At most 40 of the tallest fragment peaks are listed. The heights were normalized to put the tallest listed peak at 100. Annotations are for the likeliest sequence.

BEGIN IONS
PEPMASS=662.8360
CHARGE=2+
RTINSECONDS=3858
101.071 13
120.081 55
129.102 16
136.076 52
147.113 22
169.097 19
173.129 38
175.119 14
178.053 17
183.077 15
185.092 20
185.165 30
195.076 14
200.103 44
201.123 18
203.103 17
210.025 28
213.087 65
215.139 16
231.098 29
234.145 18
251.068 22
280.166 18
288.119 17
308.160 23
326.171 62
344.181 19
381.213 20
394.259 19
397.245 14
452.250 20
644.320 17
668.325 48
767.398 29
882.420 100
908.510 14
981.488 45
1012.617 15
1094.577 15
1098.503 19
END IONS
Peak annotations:
m/z 882.42: y8
m/z 213.09: b2-H2O
m/z 326.17: b3-H2O
m/z 120.08: imm(F)
m/z 668.33: y6
m/z 981.49: y9
m/z 767.40: y7
m/z 231.10: b2
m/z 147.11: y1
m/z 452.25: y4
m/z 381.21: y3
m/z 344.18: b3
m/z 234.15: y2
m/z 288.12: internal SEA
m/z 203.10: a2
m/z 129.10: y1-H2O
m/z 215.14: internal TL
m/z 1094.58: y10
Best candidate: ETLVDVSEAFSK
Chance of being right: 99%
Modified residues: none
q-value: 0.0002
Source protein: Uncharacterized protein (PLOB_00019547, A0ABN8NIZ1)
Location: 149-160
Organism: Porites lobata
Observed mass: 1323.657 Da
Order not shown by the fragments: E1-T2, S7-E8

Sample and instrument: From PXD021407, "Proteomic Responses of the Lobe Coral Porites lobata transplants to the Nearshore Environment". The sample is from Porites lobata. Sample details: material: coral fragment; extract: host S9 post-mitochondrial protein fraction, tryptic digest. The digesting enzyme was trypsin. Recorded with HCD fragmentation (instrument: Q Exactive).